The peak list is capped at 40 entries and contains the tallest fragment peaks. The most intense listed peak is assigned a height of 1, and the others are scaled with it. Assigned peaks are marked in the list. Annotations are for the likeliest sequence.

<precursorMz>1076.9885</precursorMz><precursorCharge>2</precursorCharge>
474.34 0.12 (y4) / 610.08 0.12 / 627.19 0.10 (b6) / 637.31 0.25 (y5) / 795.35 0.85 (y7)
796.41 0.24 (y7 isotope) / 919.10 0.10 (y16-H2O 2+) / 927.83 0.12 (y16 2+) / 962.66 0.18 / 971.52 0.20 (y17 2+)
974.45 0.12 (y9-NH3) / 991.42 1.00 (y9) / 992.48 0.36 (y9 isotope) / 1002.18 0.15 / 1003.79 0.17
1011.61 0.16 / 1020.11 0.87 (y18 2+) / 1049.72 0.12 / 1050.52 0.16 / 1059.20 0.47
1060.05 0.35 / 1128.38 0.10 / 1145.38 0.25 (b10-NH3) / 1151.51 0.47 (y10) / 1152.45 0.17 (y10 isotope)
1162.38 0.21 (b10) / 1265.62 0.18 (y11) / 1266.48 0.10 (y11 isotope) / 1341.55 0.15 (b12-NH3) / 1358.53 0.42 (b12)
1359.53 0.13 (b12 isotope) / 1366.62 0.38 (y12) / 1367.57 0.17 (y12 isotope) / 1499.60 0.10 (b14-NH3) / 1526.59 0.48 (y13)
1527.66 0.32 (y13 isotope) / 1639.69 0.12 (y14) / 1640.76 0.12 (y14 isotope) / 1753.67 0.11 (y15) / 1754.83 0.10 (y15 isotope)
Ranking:
1) NPSTNLC(cam)TNC(cam)PVGTYNNVK [secure]
PTMs: carbamidomethylation on C7 and carbamidomethylation on C10
Formula: C88H141N27O32S2
Calculated monoisotopic mass: 2151.9677 Da
Mass error: -2.5 ppm
Intensity explained: 81%
Bonds covered: 13 of 18
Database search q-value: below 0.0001
Protein match: Fibropellin-1 (A0A8W8JHD7)
Location: 3714-3732
Species: Magallana gigas
Observed mass: 2151.962 Da

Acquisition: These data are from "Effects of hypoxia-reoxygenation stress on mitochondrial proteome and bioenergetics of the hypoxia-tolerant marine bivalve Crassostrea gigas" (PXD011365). In terms of species, the sample is from Magallana gigas. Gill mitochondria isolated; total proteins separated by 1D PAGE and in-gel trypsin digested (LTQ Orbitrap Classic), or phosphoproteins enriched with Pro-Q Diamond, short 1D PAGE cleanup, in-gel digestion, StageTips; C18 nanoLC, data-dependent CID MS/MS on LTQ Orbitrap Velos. Conditions of this sample: material: gill mitochondria; extract: phosphoprotein-enriched mitochondrial proteins. Proteins were digested with trypsin. The spectra were recorded with CID fragmentation. MS2 resolution: low (0.5 m/z tolerance).